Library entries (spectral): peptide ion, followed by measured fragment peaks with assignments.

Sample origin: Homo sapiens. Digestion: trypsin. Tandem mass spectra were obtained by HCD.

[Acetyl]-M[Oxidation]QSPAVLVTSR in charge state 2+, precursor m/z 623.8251
126.055 ... 1; 141.102 ... 2 int PA-28; 148.043 ... 2; 162.058 ... 4 a1; 169.097 ... 5 int PA;
170.092 ... 5; 171.076 ... 5; 174.059 ... 1; 175.119 ... 4 y1; 181.134 ... 1;
188.103 ... 8 int QS-28; 190.053 ... 45 b1; 198.087 ... 8 int QS-18; 199.072 ... 5; 207.080 ... 1;
216.098 ... 16 int QS; 240.171 ... 1; 254.113 ... 2 b2-64; 256.129 ... 1 int SPA; 262.151 ... 3 y2;
268.166 ... 5 int PAV; 278.114 ... 1; 284.008 ... 2; 296.123 ... 2; 300.101 ... 2 b2-18;
302.116 ... 1; 318.112 ... 11 b2; 337.049 ... 1; 341.145 ... 5 b3-64; 346.171 ... 2 y3-17;
353.255 ... 1; 363.199 ... 14 y3; 367.161 ... 4; 377.148 ... 2 a3; 381.250 ... 3 int PAVL;
387.133 ... 3 b3-18; 405.144 ... 15 b3; 421.758 ... 8 y8^2; 462.267 ... 15 y4; 466.229 ... 2;
480.319 ... 1 int PAVLV; 507.970 ... 1; 511.294 ... 3; 520.299 ... 9 y10-18^2; 573.234 ... 3 b5;
574.309 ... 1; 575.351 ... 25 y5; 579.313 ... 1; 582.823 ... 1; 583.317 ... 3;
591.827 ... 2 precursor-64^2; 674.418 ... 12 y6; 745.455 ... 8 y7; 824.499 ... 2 y8-18; 825.489 ... 2 y8-17;
842.508 ... 100 y8; 911.531 ... 1 y9-18; 929.541 ... 26 y9; 1022.564 ... 1; 1039.584 ... 5 y10-18;
1040.579 ... 9 y10-17; 1057.599 ... 29 y10
Match confidence: 0.99

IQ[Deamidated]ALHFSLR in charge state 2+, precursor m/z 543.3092
110.072 ... 24 immonium H; 120.081 ... 3 immonium F; 129.103 ... 3; 136.076 ... 2; 157.134 ... 3 int AL-28;
158.092 ... 3 y1-17; 159.092 ... 2; 166.062 ... 2; 175.119 ... 25 y1; 178.135 ... 2;
185.127 ... 2 int AL; 201.087 ... 6 int Q[Deamidated]A; 201.124 ... 6 int SL; 215.139 ... 46 a2; 215.159 ... 3;
229.119 ... 3; 243.134 ... 73 b2; 251.150 ... 8 int LH; 271.178 ... 2 y2-17; 285.135 ... 10 int HF;
288.203 ... 2 y2; 314.171 ... 63 b3; 322.188 ... 12 int ALH; 324.147 ... 2; 330.185 ... 67 y5^2;
375.236 ... 22 y3; 379.209 ... 2; 386.726 ... 14 y6^2; 398.213 ... 2; 399.261 ... 3 a4;
404.729 ... 2; 406.207 ... 2; 422.246 ... 32 y7^2; 427.255 ... 2 b4; 451.232 ... 2 int Q[Deamidated]ALH;
469.255 ... 3 int ALHF; 477.763 ... 29 y8-18^2; 486.768 ... 28 y8^2; 491.759 ... 2; 505.279 ... 5 y4-17;
522.304 ... 84 y4; 522.383 ... 3; 525.299 ... 3; 526.280 ... 3; 536.319 ... 7 a5;
564.316 ... 5 b5; 588.804 ... 2; 598.306 ... 2; 639.360 ... 3; 642.340 ... 6 y5-17;
645.343 ... 2; 659.362 ... 100 y5; 701.886 ... 6; 766.411 ... 2; 772.447 ... 36 y6;
843.486 ... 83 y7; 845.502 ... 6; 897.454 ... 2; 898.448 ... 2; 954.525 ... 2 y8-18;
955.512 ... 2; 972.524 ... 38 y8; 985.477 ... 6; 1018.077 ... 2
Match confidence: 0.99

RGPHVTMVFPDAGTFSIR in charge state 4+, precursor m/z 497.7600
143.118 ... 10; 147.112 ... 21; 157.098 ... 10; 158.092 ... 26 y1-17; 159.092 ... 27;
173.128 ... 31 int VT-28; 175.087 ... 6; 175.119 ... 95 y1; 183.113 ... 10 int VT-18; 183.149 ... 12;
185.092 ... 18 int PD-28; 187.144 ... 30; 199.180 ... 17; 201.123 ... 26 int VT; 202.107 ... 14;
203.119 ... 6; 205.101 ... 5 int TM-28; 207.113 ... 11 int FS-28; 210.627 ... 23; 213.087 ... 49 int PD;
215.139 ... 16; 221.128 ... 13; 224.624 ... 27 b4^2; 227.175 ... 10; 233.095 ... 11 int TM;
235.106 ... 6 int FS; 238.118 ... 6; 251.150 ... 6; 271.176 ... 7 y2-17; 272.135 ... 11;
274.157 ... 24 b5^2; 279.149 ... 32; 284.122 ... 10 int PDA; 288.202 ... 20 y2; 289.162 ... 37;
302.670 ... 14; 307.144 ... 17; 315.677 ... 100 b6-18^2; 324.682 ... 69 b6^2; 343.199 ... 11;
367.201 ... 12 y7-18^2; 375.235 ... 36 y3; 381.197 ... 28 b7-18^2; 390.203 ... 33 b7^2; 404.189 ... 6;
420.245 ... 11 a4; 448.242 ... 52 b4; 466.252 ... 6; 522.302 ... 32 y4; 551.261 ... 11;
623.350 ... 11 y5; 630.346 ... 11 b6-18; 644.371 ... 17; 648.358 ... 16 b6; 680.373 ... 19 y6;
733.404 ... 18 y7-18; 751.412 ... 29 y7; 752.402 ... 15; 779.394 ... 28 b7; 848.427 ... 10 y8-18;
850.477 ... 28; 851.469 ... 18; 878.467 ... 16 b8; 997.541 ... 16
Match confidence: 0.99

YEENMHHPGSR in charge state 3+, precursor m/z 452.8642
102.056 ... 11 immonium E; 110.072 ... 33 immonium H; 115.087 ... 3; 119.049 ... 6; 129.103 ... 28;
130.086 ... 5; 136.076 ... 100 immonium Y; 147.044 ... 4; 147.113 ... 8; 173.093 ... 3;
175.119 ... 10 y1; 185.060 ... 8; 185.081 ... 3; 196.145 ... 3; 197.129 ... 12;
201.124 ... 7; 202.087 ... 5; 208.617 ... 4 y4^2; 214.156 ... 3; 225.124 ... 3;
241.083 ... 5 int EE-18; 244.094 ... 4 int EN; 258.143 ... 4; 259.093 ... 4 int EE; 265.119 ... 26 a2;
275.125 ... 4 int HH; 276.157 ... 3; 277.146 ... 4 y5^2; 293.114 ... 7 b2; 319.171 ... 5 y3;
345.676 ... 6 y6^2; 355.125 ... 4 int EEN-18; 358.091 ... 3; 368.168 ... 5; 373.137 ... 3 int EEN;
386.088 ... 5; 387.187 ... 3; 399.198 ... 4 y4-17; 416.226 ... 65 y4; 443.712 ... 9;
444.217 ... 11; 458.236 ... 8; 468.220 ... 3 y8^2; 475.230 ... 3; 494.184 ... 3;
512.195 ... 3 int ENMH; 516.232 ... 3; 519.258 ... 3; 523.732 ... 5 y9-18^2; 524.235 ... 5 y9-18^2 13C;
532.736 ... 5 y9^2; 534.242 ... 3; 553.284 ... 28 y5; 588.258 ... 3 y10-18^2; 597.259 ... 4 y10^2;
611.273 ... 3; 616.270 ... 4; 621.260 ... 3; 629.301 ... 20; 645.274 ... 4;
663.283 ... 5; 677.273 ... 4; 690.343 ... 11 y6; 776.370 ... 23
Match confidence: 0.99